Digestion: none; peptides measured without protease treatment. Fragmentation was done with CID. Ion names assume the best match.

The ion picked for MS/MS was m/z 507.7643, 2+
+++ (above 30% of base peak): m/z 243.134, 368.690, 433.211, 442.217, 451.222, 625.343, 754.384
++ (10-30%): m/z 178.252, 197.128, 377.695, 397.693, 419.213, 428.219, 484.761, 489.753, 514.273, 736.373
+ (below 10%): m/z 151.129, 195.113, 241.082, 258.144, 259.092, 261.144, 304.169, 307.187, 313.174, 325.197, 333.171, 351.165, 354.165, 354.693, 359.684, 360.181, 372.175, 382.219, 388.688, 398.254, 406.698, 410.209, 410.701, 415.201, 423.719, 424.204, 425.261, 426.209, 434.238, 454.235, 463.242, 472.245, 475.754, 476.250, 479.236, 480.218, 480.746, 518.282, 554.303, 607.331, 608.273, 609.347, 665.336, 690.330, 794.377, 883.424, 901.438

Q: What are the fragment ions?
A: 261.144 y2; 518.282 y4; 690.330 y6; 423.719 y7^2; 472.245 y8^2; 325.197 b3; 382.219 b4; 625.343 b6; 313.174 b6^2; 754.384 b7; 377.695 b7^2; 883.424 b8; 442.217 b8^2; 243.134 y2-H2O; 372.175 y3-H2O; 415.201 y7-NH3^2; 463.242 y8-H2O^2; 307.187 b3-H2O; 479.236 b5-H2O; 480.218 b5-NH3; 607.331 b6-H2O; 304.169 b6-H2O^2; 736.373 b7-H2O; 368.690 b7-H2O^2; 433.211 b8-H2O^2; 241.082 int. EE-H2O; 258.144 int. KE; 259.092 int. EE; 426.209 int. PRGD; 554.303 int. PRGDK

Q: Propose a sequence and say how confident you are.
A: APRGDKEEL (confidence 99%)

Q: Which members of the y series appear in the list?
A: y2, y4, y6, y7 and y8.